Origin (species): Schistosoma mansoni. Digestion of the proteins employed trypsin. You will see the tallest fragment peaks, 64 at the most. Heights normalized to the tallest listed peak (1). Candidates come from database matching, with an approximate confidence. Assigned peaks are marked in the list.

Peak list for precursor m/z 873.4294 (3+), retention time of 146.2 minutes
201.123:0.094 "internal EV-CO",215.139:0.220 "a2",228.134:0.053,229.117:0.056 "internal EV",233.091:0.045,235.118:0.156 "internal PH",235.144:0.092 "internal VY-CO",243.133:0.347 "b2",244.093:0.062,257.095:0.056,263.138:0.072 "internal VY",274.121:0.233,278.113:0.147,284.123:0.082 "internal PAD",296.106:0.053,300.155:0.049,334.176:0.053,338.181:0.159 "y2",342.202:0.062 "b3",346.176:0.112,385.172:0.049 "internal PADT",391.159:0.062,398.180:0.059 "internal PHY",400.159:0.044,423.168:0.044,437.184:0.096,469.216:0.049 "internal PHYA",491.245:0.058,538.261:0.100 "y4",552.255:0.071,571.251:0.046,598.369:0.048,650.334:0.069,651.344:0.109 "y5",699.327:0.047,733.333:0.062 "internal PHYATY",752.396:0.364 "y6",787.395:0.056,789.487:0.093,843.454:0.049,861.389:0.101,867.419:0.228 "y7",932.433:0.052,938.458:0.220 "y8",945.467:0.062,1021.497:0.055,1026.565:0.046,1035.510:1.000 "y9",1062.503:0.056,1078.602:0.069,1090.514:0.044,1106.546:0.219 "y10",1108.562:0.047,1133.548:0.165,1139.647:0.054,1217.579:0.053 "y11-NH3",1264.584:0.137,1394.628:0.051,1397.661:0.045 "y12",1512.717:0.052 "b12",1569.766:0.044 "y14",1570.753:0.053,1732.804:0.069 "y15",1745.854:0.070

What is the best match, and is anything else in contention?
1. IEVYFPHYATYQAPADTLAEYR (90%)
Likely co-fragmented peptide: LC(cam)YVALDFDQEMSTASHSSSLEK/3 at m/z 873.40, with b2 274.121, b3 437.184, y6 650.334, y7 787.395, y9 945.467, y11 1133.548, y12 1264.584